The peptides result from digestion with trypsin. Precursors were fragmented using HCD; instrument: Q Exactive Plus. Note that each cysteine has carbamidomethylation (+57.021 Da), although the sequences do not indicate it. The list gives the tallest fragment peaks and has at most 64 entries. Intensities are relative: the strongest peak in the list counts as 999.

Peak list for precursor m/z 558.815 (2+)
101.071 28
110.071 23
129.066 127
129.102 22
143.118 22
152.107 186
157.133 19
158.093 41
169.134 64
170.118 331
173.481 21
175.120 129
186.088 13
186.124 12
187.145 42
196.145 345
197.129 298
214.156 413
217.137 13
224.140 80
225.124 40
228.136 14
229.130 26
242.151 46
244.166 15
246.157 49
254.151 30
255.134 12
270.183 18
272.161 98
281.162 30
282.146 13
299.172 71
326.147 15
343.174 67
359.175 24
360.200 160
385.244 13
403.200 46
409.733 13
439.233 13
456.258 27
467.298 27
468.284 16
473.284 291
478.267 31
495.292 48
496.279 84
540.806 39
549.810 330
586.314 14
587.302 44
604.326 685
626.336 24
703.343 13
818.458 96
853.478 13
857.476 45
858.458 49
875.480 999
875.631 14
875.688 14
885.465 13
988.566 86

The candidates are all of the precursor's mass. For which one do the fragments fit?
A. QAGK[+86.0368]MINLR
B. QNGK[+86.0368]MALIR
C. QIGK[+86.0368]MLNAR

C, namely QIGK[+86.0368]MLNAR. Number of matched b and y ions: 2 for A, 2 for B and 11 for C.

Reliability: 0.90
Peak assignments: 175.120 is y1, 246.157 is y2, 360.200 is y3, 473.284 is y4, 604.326 is y5, 818.458 is y6, 409.733 is y6 2+, 875.480 is y7, 988.566 is y8, 242.151 is b2, 299.172 is b3, 158.093 is y1-NH3, 229.130 is y2-NH3, 343.174 is y3-NH3, 456.258 is y4-NH3, 587.302 is y5-NH3, 858.458 is y7-NH3, 224.140 is b2-H2O, 225.124 is b2-NH3, 281.162 is b3-H2O, 282.146 is b3-NH3, 495.292 is b4-H2O, 496.279 is b4-NH3, 626.336 is b5-H2O, 101.071 is a1, 214.156 is a2, 549.810 is parent-H2O 2+, 186.088 is int(NA), 228.136 is int(LN), 244.166 is int(GK[+86.0368]-CO), 272.161 is int(GK[+86.0368]), 359.175 is int(MLN), 385.244 is int(IGK[+86.0368]), 403.200 is int(GK[+86.0368]M)